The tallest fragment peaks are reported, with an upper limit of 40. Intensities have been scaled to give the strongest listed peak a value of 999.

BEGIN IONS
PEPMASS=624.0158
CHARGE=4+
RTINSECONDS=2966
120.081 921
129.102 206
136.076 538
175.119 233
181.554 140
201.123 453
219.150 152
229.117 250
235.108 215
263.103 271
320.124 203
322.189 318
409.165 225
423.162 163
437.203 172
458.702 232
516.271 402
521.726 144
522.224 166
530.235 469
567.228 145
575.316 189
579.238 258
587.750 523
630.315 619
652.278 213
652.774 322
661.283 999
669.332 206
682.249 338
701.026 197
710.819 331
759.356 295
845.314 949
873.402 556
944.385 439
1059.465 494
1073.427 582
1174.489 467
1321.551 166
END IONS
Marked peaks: immonium F (120.081) | immonium Y (136.076) | y1 (175.119) | int. VE-28 (201.123) | int. VE (229.117) | int. FD-28 (235.108) | int. FD (263.103) | int. FDG (320.124) | y2 (322.189) | b6^2 (423.162) | y7^2 (437.203) | y4 (516.271) | y9-17^2 (521.726) | y9-17^2 13C (522.224) | y9^2 (530.235) | b4 (567.228) | y10-17^2 (579.238) | y10^2 (587.750) | y5 (630.315) | y11-18^2 (652.278) | y11-17^2 (652.774) | y11^2 (661.283) | b5 (682.249) | y12^2 (710.819) | y6 (759.356) | b6 (845.314) | y7 (873.402) | b7 (944.385) | y9 (1059.465) | b8 (1073.427) | y10 (1174.489) | y11 (1321.551)
Candidate: DC(cam)KYDYVEVFDGENENGHFR, 99%
Modifications: carbamidomethylation on C2
Precursor error: +0.1 ppm
Matched intensity: 89%
Backbone bonds with an ion: 14 of 19
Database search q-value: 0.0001
Protein match: Neuropilin-1 (NRP1, O14786)
Location: 81-100
Species: Homo sapiens
Measured neutral mass: 2492.034 Da
Order taken from the database: D1-Y4, G12-E13, G17-H18

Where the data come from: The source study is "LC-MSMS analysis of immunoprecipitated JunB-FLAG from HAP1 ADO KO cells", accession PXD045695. Species of origin: Homo sapiens. Conditions of this sample: strain: HAP1; material: cells; genotype: ADO knockout, transfected with JUNB-FLAG plasmid; health: chronic myelogenous leukemia derived cell line; treatment: non-targeting control siRNA; dose: 25 nM siRNA; medium: IMDM; extract: JUNB-FLAG immunoprecipitation (Flag-Trap), Arg-C digest. The measurements used Orbitrap Eclipse as the mass spectrometer and HCD for fragmentation.